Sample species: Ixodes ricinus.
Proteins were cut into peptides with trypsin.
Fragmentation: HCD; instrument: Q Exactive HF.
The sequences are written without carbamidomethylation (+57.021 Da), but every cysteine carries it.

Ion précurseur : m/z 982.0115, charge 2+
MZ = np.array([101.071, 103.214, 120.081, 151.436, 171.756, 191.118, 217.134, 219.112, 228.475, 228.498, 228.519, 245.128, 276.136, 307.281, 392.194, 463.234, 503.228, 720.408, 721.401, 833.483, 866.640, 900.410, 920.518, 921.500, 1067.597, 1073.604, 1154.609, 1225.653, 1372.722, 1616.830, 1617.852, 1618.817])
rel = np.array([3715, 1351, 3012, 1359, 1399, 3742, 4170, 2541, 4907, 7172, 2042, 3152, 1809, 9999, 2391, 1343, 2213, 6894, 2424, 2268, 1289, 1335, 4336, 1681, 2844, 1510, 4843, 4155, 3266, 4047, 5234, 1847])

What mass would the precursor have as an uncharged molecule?
Computed: 1962.008 Da. Method: (m/z − 1.00728) × 2.

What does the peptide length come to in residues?
The peptide has 17 residues.

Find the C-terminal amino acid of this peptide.
R, arginine.

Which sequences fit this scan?
AFQPFFASFSLPYSVVR (prob. 99%)

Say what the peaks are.
720.408 (y(6)) | 1154.609 (y(10)) | 920.518 (y(8)) | 217.134 (internal PF-CO) | 1225.653 (y(11)) | 1616.830 (y(14)) | 191.118 (a(2)) | 101.071 (imm Q) | 1372.722 (y(12)) | 245.128 (internal PF) | 120.081 (imm F) | 1067.597 (y(9)) | 219.112 (b(2)) | 392.194 (internal PFF) | 833.483 (y(7)) | 276.136 (internal FQ) | 463.234 (internal PFFA)

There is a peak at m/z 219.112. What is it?
mz=219.112; ion=b(2); description=the first 2 residues (AF), charge 1+

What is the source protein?
TEP1-F (B8R3M2), residues 832 to 848; it is shared, with other genes numbering 1.

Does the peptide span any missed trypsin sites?
None.